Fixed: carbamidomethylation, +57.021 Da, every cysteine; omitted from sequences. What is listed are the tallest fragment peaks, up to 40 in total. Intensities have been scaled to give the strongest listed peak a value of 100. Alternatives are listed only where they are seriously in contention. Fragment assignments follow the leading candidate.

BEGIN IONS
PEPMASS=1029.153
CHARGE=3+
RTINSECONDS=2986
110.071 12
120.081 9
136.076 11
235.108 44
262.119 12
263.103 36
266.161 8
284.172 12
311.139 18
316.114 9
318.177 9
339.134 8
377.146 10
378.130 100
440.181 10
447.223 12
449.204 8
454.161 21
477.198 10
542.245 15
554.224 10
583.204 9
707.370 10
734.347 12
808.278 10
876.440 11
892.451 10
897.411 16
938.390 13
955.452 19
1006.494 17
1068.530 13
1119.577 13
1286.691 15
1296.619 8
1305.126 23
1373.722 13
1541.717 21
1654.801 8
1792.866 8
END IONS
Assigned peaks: 284.172 -> y2 +HK | 734.347 -> y6 | 897.411 -> y7 +Y | 449.204 -> y7^2 | 1541.717 -> y13 | 1654.801 -> y14 +I | 1305.126 -> y22^2 | 263.103 -> b2 +N(deam)F | 378.130 -> b3 +D | 477.198 -> b4 +V | 266.161 -> y2-H2O | 1296.619 -> y22-NH3^2 | 235.108 -> a2 | 542.245 -> int(PTDLD) | 110.071 -> imm H | 120.081 -> imm F | 136.076 -> imm Y
Proposed peptide: N(deam)FDVPTDLDYLHITTNNTIYGTEYHK (confidence 85%)
Mods: deamidation on N1
Chemical formula: C139H201N33O47
Matched intensity: 56%
Species: Prevotella intermedia
Stretches of unproven order: N1-F2, P5-H12, T14-I19, G21-Y24, H25-K26

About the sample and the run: The sample material stems from Prevotella intermedia ATCC 25611 = DSM 20706. Sample details: strain: ATCC 25611. Proteins were subjected to digestion with trypsin. The spectra were recorded on Orbitrap Fusion Lumos.